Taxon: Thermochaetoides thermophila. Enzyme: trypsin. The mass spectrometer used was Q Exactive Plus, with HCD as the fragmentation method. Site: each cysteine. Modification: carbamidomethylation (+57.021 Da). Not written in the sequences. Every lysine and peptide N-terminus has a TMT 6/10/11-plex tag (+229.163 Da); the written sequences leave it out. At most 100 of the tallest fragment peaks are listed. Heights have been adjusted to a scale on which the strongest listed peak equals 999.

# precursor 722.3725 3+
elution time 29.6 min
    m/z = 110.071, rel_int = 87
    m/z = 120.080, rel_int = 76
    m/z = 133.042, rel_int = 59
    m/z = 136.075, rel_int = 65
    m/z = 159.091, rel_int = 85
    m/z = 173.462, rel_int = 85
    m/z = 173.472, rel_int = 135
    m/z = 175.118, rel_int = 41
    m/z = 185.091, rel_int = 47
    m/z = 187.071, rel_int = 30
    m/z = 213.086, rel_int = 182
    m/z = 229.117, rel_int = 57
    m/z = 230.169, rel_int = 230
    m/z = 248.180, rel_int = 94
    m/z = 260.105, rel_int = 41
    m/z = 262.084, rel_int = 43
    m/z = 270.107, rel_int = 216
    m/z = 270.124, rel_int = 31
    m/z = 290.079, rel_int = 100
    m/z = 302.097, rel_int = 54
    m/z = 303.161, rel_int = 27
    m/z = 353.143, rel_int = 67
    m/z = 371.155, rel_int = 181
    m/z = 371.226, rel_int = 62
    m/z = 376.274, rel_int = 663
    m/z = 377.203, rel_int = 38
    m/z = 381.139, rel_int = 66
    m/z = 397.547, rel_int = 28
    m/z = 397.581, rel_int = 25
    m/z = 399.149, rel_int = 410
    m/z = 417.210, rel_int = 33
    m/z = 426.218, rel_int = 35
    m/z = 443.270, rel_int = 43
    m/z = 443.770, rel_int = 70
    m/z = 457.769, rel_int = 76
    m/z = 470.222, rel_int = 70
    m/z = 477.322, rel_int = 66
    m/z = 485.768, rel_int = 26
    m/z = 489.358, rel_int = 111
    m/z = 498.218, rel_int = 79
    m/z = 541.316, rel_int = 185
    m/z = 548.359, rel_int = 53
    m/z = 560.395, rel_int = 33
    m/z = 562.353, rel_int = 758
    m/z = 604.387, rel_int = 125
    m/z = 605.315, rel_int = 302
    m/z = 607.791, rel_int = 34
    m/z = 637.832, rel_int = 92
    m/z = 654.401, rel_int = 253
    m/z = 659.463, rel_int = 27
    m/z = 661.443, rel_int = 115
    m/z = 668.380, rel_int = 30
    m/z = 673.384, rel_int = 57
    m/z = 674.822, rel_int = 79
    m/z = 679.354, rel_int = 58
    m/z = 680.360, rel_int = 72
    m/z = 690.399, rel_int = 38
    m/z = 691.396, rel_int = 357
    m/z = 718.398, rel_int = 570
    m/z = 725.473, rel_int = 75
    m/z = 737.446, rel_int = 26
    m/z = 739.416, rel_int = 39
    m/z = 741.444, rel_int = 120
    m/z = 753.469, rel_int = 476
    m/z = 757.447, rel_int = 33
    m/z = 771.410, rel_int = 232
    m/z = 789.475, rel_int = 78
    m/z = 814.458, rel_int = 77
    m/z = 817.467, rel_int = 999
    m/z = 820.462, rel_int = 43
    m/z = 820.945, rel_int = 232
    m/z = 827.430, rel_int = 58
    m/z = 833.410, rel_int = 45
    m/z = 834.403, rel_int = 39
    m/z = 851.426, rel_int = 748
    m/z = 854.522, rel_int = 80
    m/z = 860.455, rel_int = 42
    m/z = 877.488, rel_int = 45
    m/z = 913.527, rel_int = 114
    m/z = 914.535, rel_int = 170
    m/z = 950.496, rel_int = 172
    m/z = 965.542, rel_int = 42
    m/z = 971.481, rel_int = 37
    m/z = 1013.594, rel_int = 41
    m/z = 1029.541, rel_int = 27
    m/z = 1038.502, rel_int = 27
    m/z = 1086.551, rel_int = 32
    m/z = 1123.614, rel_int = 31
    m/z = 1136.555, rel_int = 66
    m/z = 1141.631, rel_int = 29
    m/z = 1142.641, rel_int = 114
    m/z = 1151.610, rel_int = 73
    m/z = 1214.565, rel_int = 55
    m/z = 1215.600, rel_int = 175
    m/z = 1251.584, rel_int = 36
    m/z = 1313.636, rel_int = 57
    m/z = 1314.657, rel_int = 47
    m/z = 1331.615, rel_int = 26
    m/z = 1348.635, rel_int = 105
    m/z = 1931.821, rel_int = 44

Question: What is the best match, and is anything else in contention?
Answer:
- M[+15.9949]LDLVPDGEVCEWK (confident)

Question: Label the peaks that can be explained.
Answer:
376.27	y1 +K
562.35	y2 +W
691.40	y3 +E
851.43	y4 +C
426.22	y4 2+
950.50	y5 +V
1136.56	y7 +GE
1251.58	y8 +D
1348.64	y9 +P
674.82	y9 2+
377.20	b1 +M[+15.9949]
605.32	b3 +LD
718.40	b4 +L
817.47	b5 +V
1029.54	b7 +PD
1215.60	b9 +GE
673.38	y3-H2O
833.41	y4-H2O
834.40	y4-NH3
417.21	y4-H2O 2+
1331.62	y9-NH3
541.32	b3-CH4SO
654.40	b4-CH4SO
753.47	b5-CH4SO
965.54	b7-CH4SO
1151.61	b9-CH4SO
690.40	a4
789.48	a5
185.09	PD-CO internal
187.07	GE internal
213.09	PD internal
229.12	LD internal
260.11	VC internal
262.08	CE-CO internal
270.11	PDG internal
290.08	CE internal
302.10	DGE internal
399.15	PDGE internal
498.22	PDGEV internal
133.04	C(cam) immonium
159.09	W immonium
230.17	tag ion

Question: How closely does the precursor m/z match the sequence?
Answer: Taking 722.3723 as the calculated m/z, the error equals +0.3 ppm.

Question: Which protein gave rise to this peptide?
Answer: FAD-binding domain-containing protein (CTHT_0033290, G0S5K6, Chaetomium thermophilum), residues 283 to 296.

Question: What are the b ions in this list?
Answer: b1, b3, b4, b5, b7 and b9.